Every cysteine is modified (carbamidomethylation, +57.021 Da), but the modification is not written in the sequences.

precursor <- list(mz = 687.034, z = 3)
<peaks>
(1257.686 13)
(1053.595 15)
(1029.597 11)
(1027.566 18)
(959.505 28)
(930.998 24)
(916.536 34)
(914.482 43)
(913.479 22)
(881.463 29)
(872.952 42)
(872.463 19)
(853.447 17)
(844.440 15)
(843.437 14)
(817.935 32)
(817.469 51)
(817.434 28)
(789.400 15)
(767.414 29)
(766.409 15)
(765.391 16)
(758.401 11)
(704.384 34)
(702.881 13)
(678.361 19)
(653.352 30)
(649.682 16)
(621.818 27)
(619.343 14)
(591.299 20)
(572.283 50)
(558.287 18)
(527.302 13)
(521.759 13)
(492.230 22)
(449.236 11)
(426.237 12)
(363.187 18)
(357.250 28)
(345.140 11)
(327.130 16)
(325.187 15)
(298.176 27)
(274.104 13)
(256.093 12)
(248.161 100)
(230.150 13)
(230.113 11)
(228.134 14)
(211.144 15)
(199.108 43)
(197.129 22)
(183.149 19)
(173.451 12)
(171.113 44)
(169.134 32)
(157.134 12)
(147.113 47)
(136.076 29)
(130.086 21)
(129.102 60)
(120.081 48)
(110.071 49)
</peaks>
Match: TPVQTQFGFHVILVEDTK
Probability: 99%
Modifications: none
Calculated monoisotopic mass: 2058.0786 Da
Share of listed intensity explained: 70%
From protein: Peptidyl-prolyl cis-trans isomerase ppiD (ppiD, A0AA86AM05)
Location: 210-227
Protein's organism: Sulfurospirillum multivorans
Stretches of unproven order: T5-Q6, G8-F9
Peak labels: 248.161 (y2), 129.102 (y1-18), 817.469 (y7), 572.283 (b10^2), 110.071 (immonium H), 120.081 (immonium F), 147.113 (y1), 171.113 (a2), 199.108 (b2), 872.952 (y15-17^2), 916.536 (y8), 704.384 (y6), 817.935 (y14^2 iso1), 169.134 (internal-PV-28), 653.352 (y17^3), 881.463 (y15^2), 817.434 (y14^2), 298.176 (b3), 621.818 (b11^2), 930.998 (y16^2), 492.230 (y4), 197.129 (internal-PV), 130.086 (y1-17), 591.299 (y5), 678.361 (b12^2), 872.463 (y15-18^2), 363.187 (y3), 325.187 (internal-PVQ), 1053.595 (y9), 228.134 (internal-VQ), 527.302 (y9^2), 230.150 (y2-18), 702.881 (y12^2), 1257.686 (y11), 426.237 (b4), 758.401 (y13-17^2), 230.113 (internal-QT)
Further peaks fit a co-eluting peptide: GDTALFFGLSGTGK (2+, m/z 685.85): 274.104 (b3), 345.140 (b4), 449.236 (y5), 619.343 (y7), 766.409 (y8), 913.479 (y9)

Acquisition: Species in the dataset: Sulfurospirillum multivorans and Sulfurospirillum cavolei NBRC 109482. Experimental condition: material: cells; extract: crude extract, short SDS gel cleanup. Proteolytic enzyme: trypsin. Instrument: Orbitrap Fusion (fragmentation by HCD).